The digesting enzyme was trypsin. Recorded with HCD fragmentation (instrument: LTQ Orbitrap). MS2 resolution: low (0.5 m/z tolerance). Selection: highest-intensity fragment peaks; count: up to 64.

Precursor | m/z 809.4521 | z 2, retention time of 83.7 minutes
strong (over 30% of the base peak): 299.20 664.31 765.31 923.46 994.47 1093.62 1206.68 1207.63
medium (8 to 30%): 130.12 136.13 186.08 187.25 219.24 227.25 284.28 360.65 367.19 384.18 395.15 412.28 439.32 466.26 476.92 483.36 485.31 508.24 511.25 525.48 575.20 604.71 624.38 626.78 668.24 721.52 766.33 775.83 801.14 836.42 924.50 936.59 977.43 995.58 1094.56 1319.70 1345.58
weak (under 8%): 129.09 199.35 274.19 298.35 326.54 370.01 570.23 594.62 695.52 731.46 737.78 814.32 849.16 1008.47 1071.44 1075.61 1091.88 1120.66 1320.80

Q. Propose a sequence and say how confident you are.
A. ANLILVASATPQTYR
Reliability: very high, 99%

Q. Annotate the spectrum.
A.
136.13 imm. Y
186.08 b2
299.20 b3
384.18 a4
395.15 b4-NH3
412.28 b4
439.32 y3
508.24 b5-NH3
525.48 b5
624.38 b6
664.31 y5
695.52 b7
765.31 y6
766.33 y6 M+1
836.42 y7
923.46 y8
924.50 y8 M+1
936.59 b10-H2O
977.43 y9-NH3
994.47 y9
995.58 y9 M+1
1075.61 y10-H2O
1093.62 y10
1094.56 y10 M+1
1206.68 y11
1207.63 y11 M+1
1319.70 y12
1320.80 y12 M+1